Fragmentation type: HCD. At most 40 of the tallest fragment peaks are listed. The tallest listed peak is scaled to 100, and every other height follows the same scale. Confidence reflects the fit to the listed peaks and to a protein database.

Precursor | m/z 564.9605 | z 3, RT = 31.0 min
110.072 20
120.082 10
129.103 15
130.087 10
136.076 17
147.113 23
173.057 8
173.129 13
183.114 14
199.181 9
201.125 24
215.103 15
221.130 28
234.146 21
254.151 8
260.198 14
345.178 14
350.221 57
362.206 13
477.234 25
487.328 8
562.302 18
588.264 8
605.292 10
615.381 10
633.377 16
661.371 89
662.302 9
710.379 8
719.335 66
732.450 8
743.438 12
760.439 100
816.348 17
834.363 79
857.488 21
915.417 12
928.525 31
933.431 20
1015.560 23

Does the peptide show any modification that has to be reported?
Yes. Modification entry: deamidation on N9.

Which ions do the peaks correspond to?
110.072 (imm(H)) | 129.103 (y1-H2O) | 130.087 (y1-NH3) | 147.113 (y1) | 173.057 (int(N[+0.9840]G)) | 215.103 (int(DV)) | 234.146 (y2) | 345.178 (y3-NH3) | 350.221 (b3) | 362.206 (y3) | 477.234 (y4) | 562.302 (b5) | 588.264 (y5-NH3) | 605.292 (y5) | 633.377 (a6) | 661.371 (b6) | 719.335 (y7) | 760.439 (b7) | 816.348 (y8-H2O) | 834.363 (y8) | 915.417 (y9-H2O) | 933.431 (y9)

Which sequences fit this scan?
#1 VIHPDVVVN[+0.9840]GGQDQSK: almost certain

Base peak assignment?
m/z 760.439 is assigned as b7, that is, the first 7 residues (VIHPDVV), charge 1+.